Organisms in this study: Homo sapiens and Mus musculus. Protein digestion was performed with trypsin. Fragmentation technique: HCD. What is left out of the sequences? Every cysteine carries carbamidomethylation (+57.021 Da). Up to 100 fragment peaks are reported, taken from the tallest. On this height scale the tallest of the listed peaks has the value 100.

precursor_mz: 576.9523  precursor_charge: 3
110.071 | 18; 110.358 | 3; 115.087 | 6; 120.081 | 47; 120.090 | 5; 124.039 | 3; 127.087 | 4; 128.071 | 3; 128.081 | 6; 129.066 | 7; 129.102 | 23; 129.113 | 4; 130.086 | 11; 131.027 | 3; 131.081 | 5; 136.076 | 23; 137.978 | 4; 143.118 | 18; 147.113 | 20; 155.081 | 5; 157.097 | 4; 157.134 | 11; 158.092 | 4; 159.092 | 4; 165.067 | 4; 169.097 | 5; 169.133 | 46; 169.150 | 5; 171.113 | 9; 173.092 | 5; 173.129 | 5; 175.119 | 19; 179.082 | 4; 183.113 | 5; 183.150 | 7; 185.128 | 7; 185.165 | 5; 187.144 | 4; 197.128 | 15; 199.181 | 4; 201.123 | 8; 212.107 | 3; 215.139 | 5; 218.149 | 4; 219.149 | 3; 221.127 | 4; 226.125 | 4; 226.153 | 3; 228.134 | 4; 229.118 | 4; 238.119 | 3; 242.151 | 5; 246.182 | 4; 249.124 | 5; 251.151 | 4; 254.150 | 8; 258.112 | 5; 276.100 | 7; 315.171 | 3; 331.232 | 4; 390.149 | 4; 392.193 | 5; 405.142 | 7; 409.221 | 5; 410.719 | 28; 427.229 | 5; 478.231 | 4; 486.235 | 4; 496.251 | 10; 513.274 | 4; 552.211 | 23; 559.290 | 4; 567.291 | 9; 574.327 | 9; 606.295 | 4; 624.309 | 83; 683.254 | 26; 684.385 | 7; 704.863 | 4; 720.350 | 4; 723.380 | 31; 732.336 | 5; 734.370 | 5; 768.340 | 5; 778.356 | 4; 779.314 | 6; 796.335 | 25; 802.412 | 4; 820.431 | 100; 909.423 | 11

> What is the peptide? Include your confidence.
- M(ox)QEFMILPVGASSFR | 0.99

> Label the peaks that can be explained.
y_1 +R = 175.119; y_3 +SF = 409.221; y_4 +S = 496.251; y_5 +A = 567.291; y_6 +G = 624.309; y_7 +V = 723.380; y_8 +P = 820.431; y_8++ = 410.719; b_2 +M(ox)Q = 276.100; b_3 +E = 405.142; b_4 +F = 552.211; b_5 +M = 683.254; b_6 +I = 796.335; b_7 +L = 909.423; y_1-NH3 = 158.092; y_3-NH3 = 392.193; y_6-H2O = 606.295; y_8-H2O = 802.412; b_6-CH4SO = 732.336; b_6-NH3 = 779.314; a_6 = 768.340; GA internal = 129.066; VG-CO internal = 129.102; VG internal = 157.097; PV-CO internal = 169.133; PV internal = 197.128; VGA internal = 228.134; PVG internal = 254.150; imm(F) = 120.081; imm(R) = 129.113

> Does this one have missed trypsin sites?
Zero.

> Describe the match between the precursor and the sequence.
The deviation from the calculated m/z of 576.9531 is -1.4 ppm.

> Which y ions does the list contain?
y1, y3, y4, y5, y6, y7 and y8.

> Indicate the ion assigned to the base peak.
What appears at m/z 820.431 is y_8, namely the last 8 residues (PVGASSFR), charge 1+.